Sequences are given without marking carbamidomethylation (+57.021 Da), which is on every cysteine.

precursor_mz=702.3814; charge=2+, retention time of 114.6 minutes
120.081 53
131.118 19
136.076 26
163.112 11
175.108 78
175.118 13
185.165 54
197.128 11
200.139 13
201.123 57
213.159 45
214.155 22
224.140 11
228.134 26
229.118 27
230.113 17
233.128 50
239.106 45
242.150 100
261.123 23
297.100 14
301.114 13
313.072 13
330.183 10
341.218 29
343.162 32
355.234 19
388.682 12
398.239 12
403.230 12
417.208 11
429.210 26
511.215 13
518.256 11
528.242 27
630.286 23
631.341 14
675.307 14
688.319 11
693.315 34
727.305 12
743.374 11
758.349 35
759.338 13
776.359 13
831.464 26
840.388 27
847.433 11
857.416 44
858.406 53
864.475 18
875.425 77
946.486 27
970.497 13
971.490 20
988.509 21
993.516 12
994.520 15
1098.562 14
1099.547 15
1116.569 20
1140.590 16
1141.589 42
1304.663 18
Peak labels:
120.081 imm. F
175.108 y2
200.139 a2
228.134 b2
301.114 internal-DGQ
341.218 internal-VIQ
343.162 b3
355.234 internal-IQL
398.239 y4-H2O
511.215 b5-NH3
528.242 b5
675.307 b6
758.349 b7-H2O
759.338 b7-NH3
776.359 b7
847.433 a8
857.416 b8-H2O
858.406 b8-NH3
875.425 b8
970.497 b9-H2O
971.490 b9-NH3
988.509 b9
1098.562 b10-H2O
1099.547 b10-NH3
1116.569 b10
Leading candidate: LNDGQFTVIQLVG
Reliability: 0.99
PTMs: none
Calculated monoisotopic mass: 1402.7456 Da
Precursor error: +1.9 ppm
Bond coverage: 9 of 12
Measured neutral mass: 1402.748 Da

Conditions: organism=Homo sapiens. Cell lysates (1 mg protein) enriched on multiplexed kinase inhibitor beads, eluted, reduced/alkylated, trypsin digested, C18 desalted; 120-min nanoLC gradient on 25 cm EASY-Spray C18, Orbitrap Exploris 480 DDA HCD. Sample details: strain: SMS-CTR; material: rhabdomyosarcoma cell line; genotype: HRAS Q61K mutant; extract: multiplexed kinase inhibitor bead enrichment. Protease used: trypsin. Fragmentation type: HCD.